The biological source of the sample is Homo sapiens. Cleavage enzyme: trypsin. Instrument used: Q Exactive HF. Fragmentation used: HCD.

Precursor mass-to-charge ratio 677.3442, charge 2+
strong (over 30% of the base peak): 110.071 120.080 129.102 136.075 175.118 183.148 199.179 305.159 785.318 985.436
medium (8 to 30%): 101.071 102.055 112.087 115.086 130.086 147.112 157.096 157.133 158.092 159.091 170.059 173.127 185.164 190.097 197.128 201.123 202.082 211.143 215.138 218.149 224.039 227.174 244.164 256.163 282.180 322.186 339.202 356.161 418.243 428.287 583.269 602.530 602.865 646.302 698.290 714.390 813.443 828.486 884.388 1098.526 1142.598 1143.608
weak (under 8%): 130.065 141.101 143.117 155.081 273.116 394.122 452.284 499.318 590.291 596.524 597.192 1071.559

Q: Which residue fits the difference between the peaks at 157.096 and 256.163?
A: Taking the difference yields 99.067, in agreement with valine (V), residue mass 99.068.

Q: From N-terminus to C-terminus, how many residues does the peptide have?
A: Peptide length = 12 residues.

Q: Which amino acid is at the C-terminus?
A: Residue: arginine (R).

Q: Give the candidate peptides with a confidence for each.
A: VGVLTVSDSC[+71.0371]FR
Match confidence: 99%

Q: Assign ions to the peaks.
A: 175.12 -> y1 | 120.08 -> imm(F) | 305.16 -> y2-NH3 | 785.32 -> y6 | 129.10 -> a2 | 985.44 -> y8 | 884.39 -> y7 | 256.16 -> b3 | 1098.53 -> y9 | 583.27 -> y4 | 158.09 -> y1-NH3 | 157.10 -> b2 | 197.13 -> LT-H2O internal | 173.13 -> TV-CO internal | 112.09 -> imm(R-NH3) | 215.14 -> LT internal | 201.12 -> TV internal | 698.29 -> y5 | 322.19 -> y2 | 590.29 -> y10-H2O^2 | 452.28 -> b5-H2O